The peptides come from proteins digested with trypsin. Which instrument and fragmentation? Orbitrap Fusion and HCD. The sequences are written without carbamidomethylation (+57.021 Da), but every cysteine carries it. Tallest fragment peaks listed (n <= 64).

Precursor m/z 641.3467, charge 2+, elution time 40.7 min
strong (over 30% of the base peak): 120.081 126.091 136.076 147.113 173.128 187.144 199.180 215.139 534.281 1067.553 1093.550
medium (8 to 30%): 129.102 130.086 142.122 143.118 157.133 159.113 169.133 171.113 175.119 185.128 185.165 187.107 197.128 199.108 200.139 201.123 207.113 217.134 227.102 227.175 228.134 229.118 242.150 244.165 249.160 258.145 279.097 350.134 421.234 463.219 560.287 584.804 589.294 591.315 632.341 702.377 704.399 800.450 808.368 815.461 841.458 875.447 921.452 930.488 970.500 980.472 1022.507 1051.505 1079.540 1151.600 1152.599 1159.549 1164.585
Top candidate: LTPEHLAEMIK - confident, 99%
Modified residues: none
Molecular formula: C57H96N14O17S
Calculated monoisotopic mass: 1280.6799 Da
Precursor mass error: -0.8 ppm
Share of listed intensity explained: 34%
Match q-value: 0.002
Residues whose order the peaks leave open: A7-I10
Peak annotations: 147.113 y1 | 591.315 y5 | 704.399 y6 | 841.458 y7 | 421.234 y7 2+ | 970.500 y8 | 1067.553 y9 | 534.281 y9 2+ | 584.804 y10 2+ | 215.139 b2 | 129.102 y1-H2O | 130.086 y1-NH3 | 197.128 b2-H2O | 560.287 b5-H2O | 187.144 a2 | 632.341 precursor-H2O 2+